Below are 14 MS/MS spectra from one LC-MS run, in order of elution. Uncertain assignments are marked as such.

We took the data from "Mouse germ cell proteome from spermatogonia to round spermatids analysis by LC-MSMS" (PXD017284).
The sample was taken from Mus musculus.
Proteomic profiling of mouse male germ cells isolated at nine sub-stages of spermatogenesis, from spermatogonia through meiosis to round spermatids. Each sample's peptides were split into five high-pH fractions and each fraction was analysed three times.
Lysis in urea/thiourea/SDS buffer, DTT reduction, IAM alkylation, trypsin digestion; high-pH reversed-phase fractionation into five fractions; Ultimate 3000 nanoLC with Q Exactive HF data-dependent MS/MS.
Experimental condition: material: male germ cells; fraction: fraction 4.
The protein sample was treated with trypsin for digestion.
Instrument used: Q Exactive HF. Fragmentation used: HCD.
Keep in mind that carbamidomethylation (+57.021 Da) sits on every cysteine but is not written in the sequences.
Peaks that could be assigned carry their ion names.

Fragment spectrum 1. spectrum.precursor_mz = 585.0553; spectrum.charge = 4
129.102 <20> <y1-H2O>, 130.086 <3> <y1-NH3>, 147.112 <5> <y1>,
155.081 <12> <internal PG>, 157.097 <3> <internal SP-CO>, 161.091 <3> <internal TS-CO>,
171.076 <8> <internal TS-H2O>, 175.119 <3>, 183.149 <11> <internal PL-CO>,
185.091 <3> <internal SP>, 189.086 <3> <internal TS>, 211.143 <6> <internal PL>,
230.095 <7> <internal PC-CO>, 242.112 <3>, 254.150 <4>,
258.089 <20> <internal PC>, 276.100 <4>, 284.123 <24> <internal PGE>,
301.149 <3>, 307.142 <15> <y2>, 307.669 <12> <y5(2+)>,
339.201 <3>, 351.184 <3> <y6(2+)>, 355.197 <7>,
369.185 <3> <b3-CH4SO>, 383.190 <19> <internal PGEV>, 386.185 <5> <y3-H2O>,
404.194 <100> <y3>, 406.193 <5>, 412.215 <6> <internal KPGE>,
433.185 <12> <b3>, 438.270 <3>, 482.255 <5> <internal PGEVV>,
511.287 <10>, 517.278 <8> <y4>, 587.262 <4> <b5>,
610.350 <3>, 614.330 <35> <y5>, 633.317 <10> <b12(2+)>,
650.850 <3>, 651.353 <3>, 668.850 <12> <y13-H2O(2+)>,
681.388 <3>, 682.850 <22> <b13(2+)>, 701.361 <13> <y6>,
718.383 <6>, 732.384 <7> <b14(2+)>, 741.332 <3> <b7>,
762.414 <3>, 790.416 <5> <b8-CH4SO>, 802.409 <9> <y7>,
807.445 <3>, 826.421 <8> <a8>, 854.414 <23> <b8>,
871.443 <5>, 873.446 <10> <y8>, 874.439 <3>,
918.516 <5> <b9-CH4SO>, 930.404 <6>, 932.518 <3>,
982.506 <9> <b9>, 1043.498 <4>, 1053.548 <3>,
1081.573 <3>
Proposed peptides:
#1 M[Oxidation]ERPGPGIKPGEVVATSPLPCK as its M+1 isotope	0.95
Molecular formula: C101H170N28O31S2
Monoisotopic mass: 2335.2028 Da
Explained intensity: 84%
Organism: Mus musculus

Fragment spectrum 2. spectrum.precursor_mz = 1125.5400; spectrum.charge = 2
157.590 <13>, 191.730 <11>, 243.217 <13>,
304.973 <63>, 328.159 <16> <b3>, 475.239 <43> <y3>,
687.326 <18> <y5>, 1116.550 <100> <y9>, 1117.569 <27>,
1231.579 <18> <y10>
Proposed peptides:
#1 QAQYLGM[Oxidation]PIN[Deamidated]GPFKPDHYR as its M+1 isotope	0.55
#2 anything else	0.45

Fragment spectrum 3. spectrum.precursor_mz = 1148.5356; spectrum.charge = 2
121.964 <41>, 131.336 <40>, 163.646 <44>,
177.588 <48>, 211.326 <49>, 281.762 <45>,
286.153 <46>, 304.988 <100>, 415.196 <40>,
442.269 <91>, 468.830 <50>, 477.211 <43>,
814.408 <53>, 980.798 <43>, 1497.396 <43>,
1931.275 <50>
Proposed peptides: unassigned

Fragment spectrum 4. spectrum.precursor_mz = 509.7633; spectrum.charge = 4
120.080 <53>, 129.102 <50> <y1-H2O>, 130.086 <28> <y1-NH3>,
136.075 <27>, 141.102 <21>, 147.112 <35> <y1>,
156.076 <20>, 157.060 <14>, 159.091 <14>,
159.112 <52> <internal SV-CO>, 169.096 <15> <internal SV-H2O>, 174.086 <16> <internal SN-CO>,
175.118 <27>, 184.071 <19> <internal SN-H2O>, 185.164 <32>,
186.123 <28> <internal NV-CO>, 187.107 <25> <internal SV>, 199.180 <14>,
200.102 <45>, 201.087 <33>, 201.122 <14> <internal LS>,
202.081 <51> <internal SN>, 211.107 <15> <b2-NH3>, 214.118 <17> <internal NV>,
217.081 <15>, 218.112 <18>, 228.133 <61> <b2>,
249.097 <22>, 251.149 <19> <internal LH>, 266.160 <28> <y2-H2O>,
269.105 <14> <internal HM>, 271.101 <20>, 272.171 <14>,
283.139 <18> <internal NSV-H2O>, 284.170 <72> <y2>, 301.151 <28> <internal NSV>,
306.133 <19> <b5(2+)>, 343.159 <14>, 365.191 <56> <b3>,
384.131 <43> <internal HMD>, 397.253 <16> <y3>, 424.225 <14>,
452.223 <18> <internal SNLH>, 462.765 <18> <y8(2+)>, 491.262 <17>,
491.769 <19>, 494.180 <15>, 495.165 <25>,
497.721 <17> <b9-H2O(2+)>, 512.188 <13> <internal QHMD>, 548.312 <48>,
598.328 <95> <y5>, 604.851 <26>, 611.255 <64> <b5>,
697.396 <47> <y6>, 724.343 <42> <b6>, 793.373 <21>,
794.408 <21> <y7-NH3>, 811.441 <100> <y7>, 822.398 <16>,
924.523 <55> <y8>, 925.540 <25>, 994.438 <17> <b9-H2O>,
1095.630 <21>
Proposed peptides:
#1 VQHMDLSNSVINVSNLHK as its M+1 isotope	0.99
Molecular formula: C86H143N27O28S
Monoisotopic mass: 2034.0317 Da
Explained intensity: 66%
Organism: Mus musculus

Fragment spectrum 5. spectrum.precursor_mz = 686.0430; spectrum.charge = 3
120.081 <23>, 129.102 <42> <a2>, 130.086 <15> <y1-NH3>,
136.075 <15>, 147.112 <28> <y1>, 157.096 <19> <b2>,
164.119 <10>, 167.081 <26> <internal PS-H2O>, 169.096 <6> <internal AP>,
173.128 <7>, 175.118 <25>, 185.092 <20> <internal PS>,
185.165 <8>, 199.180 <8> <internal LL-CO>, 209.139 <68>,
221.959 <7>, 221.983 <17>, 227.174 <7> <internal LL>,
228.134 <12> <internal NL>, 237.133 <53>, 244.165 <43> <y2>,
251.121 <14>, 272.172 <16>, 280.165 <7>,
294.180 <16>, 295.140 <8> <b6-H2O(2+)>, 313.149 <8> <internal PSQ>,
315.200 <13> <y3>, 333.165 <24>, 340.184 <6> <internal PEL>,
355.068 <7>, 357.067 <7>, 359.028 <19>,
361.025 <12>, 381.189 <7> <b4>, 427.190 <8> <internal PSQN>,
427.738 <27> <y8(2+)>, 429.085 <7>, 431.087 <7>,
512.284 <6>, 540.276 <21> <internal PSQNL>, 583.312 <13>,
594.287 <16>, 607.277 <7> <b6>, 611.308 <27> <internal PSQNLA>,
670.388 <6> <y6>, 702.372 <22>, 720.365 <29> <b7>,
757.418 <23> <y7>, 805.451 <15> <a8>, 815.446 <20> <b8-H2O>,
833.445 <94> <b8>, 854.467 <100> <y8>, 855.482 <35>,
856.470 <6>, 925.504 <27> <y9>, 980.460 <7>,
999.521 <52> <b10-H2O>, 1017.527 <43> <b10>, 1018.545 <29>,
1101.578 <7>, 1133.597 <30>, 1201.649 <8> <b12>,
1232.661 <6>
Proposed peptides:
#1 VGSHPELLPSIAPSQNLAPK as its M+1 isotope	0.99
Molecular formula: C92H151N25O28
Monoisotopic mass: 2054.1160 Da
Explained intensity: 59%
Organism: Mus musculus

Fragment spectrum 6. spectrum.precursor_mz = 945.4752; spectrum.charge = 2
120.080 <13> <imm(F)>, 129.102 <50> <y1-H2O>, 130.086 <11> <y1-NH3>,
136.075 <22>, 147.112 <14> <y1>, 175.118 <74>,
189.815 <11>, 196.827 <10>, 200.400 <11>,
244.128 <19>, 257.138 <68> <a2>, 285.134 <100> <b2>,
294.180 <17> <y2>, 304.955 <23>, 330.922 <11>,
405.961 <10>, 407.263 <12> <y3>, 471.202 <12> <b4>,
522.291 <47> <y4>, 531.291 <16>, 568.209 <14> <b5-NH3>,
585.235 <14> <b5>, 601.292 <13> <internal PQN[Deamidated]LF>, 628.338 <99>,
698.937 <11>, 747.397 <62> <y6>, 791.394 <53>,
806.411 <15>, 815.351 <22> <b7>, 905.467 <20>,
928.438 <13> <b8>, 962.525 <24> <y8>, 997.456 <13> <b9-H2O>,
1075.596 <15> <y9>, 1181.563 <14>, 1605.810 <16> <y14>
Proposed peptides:
#1 HFGENMVISKPQN[Deamidated]LFK	0.98
Molecular formula: C86H132N22O24S
Monoisotopic mass: 1888.9506 Da
Explained intensity: 57%
Organism: Mus musculus

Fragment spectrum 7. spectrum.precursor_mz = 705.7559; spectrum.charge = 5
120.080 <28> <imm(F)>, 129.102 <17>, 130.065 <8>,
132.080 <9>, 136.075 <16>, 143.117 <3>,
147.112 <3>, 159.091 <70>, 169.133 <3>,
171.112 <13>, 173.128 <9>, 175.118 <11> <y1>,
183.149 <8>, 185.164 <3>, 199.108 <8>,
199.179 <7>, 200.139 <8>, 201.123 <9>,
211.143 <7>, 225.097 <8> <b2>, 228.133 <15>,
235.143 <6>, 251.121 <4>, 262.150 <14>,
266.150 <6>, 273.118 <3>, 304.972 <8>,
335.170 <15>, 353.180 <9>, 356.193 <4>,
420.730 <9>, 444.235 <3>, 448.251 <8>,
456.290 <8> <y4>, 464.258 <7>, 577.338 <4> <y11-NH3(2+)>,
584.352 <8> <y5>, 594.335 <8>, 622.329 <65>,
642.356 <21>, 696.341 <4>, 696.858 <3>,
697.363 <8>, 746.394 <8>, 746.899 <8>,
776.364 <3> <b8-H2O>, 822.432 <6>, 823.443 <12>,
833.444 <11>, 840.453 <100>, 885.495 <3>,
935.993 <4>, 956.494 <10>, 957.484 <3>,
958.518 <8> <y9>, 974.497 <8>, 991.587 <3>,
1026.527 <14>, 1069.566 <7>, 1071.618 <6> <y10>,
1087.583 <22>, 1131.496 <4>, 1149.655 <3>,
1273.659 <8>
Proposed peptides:
#1 SHQGPSLSLFSQGIPEHQDGHNVLSSSLQAPLR as its M+1 isotope	0.60
#2 anything else	0.40

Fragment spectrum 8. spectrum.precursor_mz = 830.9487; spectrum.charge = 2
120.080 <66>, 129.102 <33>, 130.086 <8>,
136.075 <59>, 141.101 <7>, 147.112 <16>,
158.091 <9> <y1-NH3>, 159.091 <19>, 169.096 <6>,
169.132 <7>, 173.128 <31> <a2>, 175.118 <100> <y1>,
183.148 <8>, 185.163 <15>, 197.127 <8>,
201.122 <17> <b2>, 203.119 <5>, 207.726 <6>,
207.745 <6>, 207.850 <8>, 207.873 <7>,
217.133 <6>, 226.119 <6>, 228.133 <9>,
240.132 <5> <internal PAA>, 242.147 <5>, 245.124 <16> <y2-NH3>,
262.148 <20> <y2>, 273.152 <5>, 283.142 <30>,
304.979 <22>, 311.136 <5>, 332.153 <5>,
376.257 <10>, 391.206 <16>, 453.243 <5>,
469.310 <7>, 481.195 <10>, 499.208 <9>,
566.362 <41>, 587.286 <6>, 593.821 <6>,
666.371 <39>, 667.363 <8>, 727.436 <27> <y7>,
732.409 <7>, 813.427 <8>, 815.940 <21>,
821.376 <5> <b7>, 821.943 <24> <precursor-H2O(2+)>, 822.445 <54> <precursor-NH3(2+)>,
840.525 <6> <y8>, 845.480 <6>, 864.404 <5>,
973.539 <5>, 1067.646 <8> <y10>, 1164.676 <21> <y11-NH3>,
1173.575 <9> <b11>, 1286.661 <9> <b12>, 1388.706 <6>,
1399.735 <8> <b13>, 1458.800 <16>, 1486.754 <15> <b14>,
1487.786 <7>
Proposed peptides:
#1 SLEQNVQLPAALLSR, carrying a sodium ion in place of a proton (+21.982 Da) at an undetermined site	0.90
Organism: Mus musculus

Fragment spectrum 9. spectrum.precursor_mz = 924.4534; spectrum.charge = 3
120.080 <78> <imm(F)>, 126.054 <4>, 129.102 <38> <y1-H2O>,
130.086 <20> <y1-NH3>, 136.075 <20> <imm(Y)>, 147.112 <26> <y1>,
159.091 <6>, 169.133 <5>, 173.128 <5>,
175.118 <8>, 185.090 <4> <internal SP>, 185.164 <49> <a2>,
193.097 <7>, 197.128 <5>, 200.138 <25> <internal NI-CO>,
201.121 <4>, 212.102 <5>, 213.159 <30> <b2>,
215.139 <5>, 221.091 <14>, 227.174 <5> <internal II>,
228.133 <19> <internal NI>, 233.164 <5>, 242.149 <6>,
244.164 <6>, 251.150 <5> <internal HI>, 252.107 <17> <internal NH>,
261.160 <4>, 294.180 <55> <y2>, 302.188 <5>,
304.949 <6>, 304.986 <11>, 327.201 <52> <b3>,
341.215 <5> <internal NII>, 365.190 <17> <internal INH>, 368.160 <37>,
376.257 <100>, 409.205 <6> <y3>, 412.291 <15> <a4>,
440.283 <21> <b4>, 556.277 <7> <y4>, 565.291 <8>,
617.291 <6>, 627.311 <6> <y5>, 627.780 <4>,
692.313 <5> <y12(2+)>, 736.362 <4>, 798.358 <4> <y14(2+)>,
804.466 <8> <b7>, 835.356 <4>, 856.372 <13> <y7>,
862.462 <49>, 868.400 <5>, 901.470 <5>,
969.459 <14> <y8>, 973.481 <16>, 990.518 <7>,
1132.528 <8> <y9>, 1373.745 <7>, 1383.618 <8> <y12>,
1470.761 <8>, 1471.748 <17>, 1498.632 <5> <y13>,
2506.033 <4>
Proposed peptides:
#1 LVNIINHIGNSPN[Deamidated]GGHYINDAFDFK as its M+1 isotope	0.90
Molecular formula: C125H184N34O38
Monoisotopic mass: 2769.3511 Da
Explained intensity: 60%
Organism: Mus musculus

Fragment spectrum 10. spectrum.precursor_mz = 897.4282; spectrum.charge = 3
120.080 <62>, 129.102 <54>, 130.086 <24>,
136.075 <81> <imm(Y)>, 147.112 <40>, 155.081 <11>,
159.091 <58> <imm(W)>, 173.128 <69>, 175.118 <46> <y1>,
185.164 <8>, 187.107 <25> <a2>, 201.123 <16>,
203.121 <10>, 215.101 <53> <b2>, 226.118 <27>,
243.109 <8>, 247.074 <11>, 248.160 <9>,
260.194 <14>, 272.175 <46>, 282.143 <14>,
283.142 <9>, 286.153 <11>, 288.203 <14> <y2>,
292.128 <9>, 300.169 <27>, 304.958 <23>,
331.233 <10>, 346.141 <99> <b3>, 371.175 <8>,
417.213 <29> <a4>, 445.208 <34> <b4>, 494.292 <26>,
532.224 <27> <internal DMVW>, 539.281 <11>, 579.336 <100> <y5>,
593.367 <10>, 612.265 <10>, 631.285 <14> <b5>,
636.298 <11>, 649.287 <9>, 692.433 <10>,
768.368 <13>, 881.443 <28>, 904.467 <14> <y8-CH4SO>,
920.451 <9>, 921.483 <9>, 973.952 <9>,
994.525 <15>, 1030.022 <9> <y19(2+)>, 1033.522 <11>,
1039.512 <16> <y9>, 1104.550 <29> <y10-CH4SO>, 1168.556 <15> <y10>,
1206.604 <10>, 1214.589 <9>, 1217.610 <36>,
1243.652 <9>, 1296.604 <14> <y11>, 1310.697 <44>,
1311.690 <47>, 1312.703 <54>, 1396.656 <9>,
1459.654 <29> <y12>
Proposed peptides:
#1 VDMVWIVGGSSVYQEAM[Oxidation]NQPGHLR as its M+1 isotope	0.90
Molecular formula: C117H181N33O36S2
Monoisotopic mass: 2688.2788 Da
Explained intensity: 43%
Organism: Mus musculus

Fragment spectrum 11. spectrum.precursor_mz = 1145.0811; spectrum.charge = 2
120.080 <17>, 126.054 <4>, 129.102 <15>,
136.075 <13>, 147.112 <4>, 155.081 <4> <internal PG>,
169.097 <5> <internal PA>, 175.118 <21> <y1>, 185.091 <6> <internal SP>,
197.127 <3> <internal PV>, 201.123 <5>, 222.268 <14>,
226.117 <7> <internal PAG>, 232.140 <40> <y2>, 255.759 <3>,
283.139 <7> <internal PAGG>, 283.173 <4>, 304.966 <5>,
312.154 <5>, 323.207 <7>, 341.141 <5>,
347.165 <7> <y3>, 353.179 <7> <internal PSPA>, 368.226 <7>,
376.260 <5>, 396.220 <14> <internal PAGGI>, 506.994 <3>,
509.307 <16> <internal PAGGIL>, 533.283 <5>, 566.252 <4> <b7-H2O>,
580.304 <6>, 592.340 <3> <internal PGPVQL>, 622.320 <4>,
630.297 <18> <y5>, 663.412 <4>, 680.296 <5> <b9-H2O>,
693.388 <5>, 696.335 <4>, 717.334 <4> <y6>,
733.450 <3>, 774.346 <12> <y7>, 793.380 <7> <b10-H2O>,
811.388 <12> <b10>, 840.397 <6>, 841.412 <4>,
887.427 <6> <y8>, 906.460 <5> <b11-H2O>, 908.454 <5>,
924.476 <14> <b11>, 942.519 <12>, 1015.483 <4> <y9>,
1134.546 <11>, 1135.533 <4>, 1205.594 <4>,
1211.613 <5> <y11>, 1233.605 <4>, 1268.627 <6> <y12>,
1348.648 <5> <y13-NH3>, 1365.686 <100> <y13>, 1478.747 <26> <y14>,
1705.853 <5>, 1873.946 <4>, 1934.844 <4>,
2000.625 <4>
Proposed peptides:
#1 SGSPSPAGGILPGPVQLGSPWN[Deamidated]GR	0.99
Molecular formula: C101H157N29O32
Monoisotopic mass: 2288.1549 Da
Explained intensity: 63%
Organism: Mus musculus

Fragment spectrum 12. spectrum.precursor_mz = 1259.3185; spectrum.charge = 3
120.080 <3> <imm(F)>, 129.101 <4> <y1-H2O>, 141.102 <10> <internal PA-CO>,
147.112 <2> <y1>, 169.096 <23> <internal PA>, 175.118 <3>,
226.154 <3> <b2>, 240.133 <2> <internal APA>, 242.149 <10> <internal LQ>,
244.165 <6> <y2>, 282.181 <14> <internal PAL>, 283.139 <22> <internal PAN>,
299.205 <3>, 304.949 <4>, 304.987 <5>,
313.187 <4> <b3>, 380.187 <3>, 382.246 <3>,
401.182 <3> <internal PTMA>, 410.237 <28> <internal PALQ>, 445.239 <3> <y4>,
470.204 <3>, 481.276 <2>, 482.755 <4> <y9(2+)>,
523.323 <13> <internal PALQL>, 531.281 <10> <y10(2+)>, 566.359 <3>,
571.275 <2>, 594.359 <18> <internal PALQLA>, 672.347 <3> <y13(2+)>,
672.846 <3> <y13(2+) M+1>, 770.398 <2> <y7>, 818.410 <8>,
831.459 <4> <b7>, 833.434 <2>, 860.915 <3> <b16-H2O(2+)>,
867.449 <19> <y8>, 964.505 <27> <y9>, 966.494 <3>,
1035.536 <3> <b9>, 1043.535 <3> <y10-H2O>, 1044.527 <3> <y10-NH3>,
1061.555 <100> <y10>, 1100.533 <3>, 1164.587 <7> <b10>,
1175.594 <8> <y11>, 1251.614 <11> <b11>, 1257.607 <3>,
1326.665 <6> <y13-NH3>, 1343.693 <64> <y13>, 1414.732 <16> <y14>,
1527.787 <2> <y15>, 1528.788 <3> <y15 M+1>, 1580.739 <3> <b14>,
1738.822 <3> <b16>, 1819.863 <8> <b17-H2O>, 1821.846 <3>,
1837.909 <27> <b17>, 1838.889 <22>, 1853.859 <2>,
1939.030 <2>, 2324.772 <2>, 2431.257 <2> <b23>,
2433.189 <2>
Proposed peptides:
#1 KPSLLYEGFESPTMASVPALQLAPANPPPPEVSNPK as its M+2 isotope	0.99
Molecular formula: C172H269N41O52S
Monoisotopic mass: 3772.9386 Da
Explained intensity: 86%
Organism: Mus musculus

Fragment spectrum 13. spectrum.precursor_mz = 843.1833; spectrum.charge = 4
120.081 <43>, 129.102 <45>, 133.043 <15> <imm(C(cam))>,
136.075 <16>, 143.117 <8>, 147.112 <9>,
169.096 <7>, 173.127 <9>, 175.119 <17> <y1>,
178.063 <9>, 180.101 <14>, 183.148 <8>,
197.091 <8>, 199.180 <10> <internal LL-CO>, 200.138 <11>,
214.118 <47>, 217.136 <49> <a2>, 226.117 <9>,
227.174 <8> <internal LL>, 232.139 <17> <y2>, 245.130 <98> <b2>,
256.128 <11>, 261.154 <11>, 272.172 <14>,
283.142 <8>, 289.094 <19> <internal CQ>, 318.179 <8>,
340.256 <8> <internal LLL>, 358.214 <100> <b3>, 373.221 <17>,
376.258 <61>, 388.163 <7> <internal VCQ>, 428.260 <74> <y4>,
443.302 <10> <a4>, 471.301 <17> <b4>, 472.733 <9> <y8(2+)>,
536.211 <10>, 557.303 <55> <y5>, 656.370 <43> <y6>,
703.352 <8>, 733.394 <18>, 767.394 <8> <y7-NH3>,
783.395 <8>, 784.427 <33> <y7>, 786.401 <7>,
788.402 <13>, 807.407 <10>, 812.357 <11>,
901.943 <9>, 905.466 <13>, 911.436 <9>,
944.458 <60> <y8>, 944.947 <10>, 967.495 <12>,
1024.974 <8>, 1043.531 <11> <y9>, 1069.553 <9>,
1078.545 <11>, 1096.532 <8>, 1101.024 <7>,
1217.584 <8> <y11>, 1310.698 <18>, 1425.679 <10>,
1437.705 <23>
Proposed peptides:
#1 MLLLP[Oxidation]SAAEGQGTAITHALTSASSVCQVEPVGR as its M+2 isotope	0.80
#2 MLLLPSAAEGQGTAITH[Oxidation]ALTSASSVCQVEPVGR as its M+2 isotope	0.10
Positional isomers that this scan does not fully resolve.
Organism: Mus musculus

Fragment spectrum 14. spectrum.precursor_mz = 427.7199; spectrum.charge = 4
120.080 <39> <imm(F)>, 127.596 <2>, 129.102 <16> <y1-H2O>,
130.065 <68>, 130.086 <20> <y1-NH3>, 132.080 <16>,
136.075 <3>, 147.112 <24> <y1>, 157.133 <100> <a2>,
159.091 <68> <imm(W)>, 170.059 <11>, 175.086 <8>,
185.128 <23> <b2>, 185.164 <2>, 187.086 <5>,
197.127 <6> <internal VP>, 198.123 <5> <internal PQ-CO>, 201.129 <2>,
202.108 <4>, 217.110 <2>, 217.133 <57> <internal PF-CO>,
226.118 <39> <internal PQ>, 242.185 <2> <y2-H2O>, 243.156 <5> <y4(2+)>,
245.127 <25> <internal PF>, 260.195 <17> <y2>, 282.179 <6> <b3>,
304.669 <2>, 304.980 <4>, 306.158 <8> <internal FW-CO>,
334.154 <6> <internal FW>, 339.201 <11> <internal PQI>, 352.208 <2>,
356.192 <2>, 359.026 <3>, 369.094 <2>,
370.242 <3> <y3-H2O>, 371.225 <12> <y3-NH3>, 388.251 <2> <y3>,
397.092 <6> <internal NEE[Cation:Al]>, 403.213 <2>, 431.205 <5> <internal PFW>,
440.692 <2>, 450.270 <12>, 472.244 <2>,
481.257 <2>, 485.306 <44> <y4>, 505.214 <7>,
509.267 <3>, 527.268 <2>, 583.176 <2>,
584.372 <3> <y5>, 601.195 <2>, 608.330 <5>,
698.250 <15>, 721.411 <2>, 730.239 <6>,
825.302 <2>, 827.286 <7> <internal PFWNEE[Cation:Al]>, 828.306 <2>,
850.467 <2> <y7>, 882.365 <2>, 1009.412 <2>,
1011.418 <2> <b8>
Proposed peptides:
#1 ALPFWNEEIVPQIK, carrying an aluminium ion in place of three protons (+23.958 Da) at an undetermined site	0.90
Organism: Mus musculus